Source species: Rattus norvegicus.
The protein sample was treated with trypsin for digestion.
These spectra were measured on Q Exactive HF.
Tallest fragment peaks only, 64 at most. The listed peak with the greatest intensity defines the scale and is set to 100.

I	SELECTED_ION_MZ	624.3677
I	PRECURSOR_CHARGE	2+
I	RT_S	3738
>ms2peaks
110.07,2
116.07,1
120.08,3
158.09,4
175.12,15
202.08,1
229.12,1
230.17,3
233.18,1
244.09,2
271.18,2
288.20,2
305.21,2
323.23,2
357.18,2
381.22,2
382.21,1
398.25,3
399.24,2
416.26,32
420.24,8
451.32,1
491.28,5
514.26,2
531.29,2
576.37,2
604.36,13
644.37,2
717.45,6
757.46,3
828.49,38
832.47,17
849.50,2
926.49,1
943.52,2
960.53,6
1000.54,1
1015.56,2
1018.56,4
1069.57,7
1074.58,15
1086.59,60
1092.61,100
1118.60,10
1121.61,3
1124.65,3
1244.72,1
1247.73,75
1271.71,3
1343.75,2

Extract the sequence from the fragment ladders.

The uncharged mass of the precursor at m/z 624.3677 (2+) is 1246.721 Da.

For the y series, read from the C-terminus and start from water plus a proton (19.018):
y1 175.12: +156.10 = R
y2 288.20: +113.08 = L/I
y3 416.26: +128.06 = Q
y4 531.29: +115.03 = D
y5 644.37: +113.08 = L/I
y6 757.46: +113.09 = L/I
y7 828.49: +71.03 = A
Taking the last y ion from MH+ leaves 419.24 = D with the terminal +304.21

b ions: N-terminus first, starting mass one proton (1.007):
b1 420.24: +419.23 = D with the terminal +304.21
b2 491.28: +71.04 = A
b3 604.36: +113.08 = L/I
b4 717.45: +113.09 = L/I
b5 832.47: +115.02 = D
b6 960.53: +128.06 = Q
Interval from the last b ion to the full peptide (MH+ less H2O): 269.19 = perhaps L/I + R (order unknown)

Match = (tmtpro)-DALLDQIR, mass (calc.) = 1246.721 Da. The ladders do not distinguish L from I.

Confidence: high
Fragment ions: {"y_1-NH3": 158.09, "y_1": 175.12, "y_2-NH3": 271.18, "y_2": 288.20, "intact tag": 305.21, "internal-LDQ": 357.18, "y_3-H2O": 398.25, "y_3-NH3": 399.24, "y_3": 416.26, "b_1": 420.24, "b_2": 491.28, "y_4-NH3": 514.26, "y_4": 531.29, "a_3": 576.37, "b_3": 604.36, "y_5": 644.37, "b_4": 717.45, "y_6": 757.46, "y_7": 828.49, "b_5": 832.47, "b_6": 960.53, "parent": 1247.73}